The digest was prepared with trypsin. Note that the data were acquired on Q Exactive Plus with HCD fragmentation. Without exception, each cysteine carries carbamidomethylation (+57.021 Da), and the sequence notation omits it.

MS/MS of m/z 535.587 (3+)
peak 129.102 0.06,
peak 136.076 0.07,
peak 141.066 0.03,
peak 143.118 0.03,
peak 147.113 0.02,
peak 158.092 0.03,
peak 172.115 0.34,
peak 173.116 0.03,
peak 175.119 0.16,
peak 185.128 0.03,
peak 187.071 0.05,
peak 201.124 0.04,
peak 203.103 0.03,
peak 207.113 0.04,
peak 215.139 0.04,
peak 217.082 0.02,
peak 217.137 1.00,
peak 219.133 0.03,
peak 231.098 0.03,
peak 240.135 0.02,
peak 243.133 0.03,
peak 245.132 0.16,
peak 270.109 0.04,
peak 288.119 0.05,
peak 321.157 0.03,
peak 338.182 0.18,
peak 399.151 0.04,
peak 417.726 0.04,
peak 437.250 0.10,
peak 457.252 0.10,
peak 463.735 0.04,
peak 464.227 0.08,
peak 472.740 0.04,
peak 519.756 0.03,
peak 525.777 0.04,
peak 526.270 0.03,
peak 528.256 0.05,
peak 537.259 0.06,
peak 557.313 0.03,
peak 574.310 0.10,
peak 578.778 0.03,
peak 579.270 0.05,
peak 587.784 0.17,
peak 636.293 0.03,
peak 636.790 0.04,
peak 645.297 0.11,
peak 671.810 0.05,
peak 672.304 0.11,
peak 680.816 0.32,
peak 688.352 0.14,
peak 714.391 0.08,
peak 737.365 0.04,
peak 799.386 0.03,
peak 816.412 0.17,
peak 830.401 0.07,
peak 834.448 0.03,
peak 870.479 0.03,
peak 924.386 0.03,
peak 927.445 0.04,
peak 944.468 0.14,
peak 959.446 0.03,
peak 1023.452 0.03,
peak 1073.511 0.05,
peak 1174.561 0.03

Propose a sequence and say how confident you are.
#1 MIADTEQQNHVYR	high, 99%

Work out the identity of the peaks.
{"136.076": "immonium Y", "158.092": "y1-NH3", "175.119": "y1", "185.128": "internal-IA", "187.071": "internal-AD", "203.103": "internal-TE-CO", "217.082": "internal-DT", "217.137": "a2", "231.098": "internal-TE", "245.132": "b2", "270.109": "internal-ADT-H2O", "288.119": "internal-ADT", "321.157": "y2-NH3", "338.182": "y2", "437.250": "y3", "464.227": "y7-NH3++", "472.740": "y7++", "528.256": "y8-H2O++", "537.259": "y8++", "574.310": "y4", "578.778": "y9-H2O++", "579.270": "y9-NH3++", "587.784": "y9++", "636.293": "y10-H2O++", "636.790": "y10-NH3++", "645.297": "y10++", "671.810": "y11-H2O++", "672.304": "y11-NH3++", "680.816": "y11++", "688.352": "y5", "737.365": "y12++", "799.386": "y6-NH3", "816.412": "y6", "927.445": "y7-NH3", "944.468": "y7", "1073.511": "y8", "1174.561": "y9"}

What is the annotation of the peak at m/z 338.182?
That's y2 at m/z 338.182, in other words the last 2 residues (YR), charge 1+.

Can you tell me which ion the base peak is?
The annotation at m/z 217.137 is a2, which stands for the first 2 residues (MI), charge 1+, minus CO.

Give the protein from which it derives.
Ankyrin repeat protein 1 (GL50803_0016532, A0A644FAC6, Giardia intestinalis), residues 694 to 706; it is shared, with other genes numbering 1.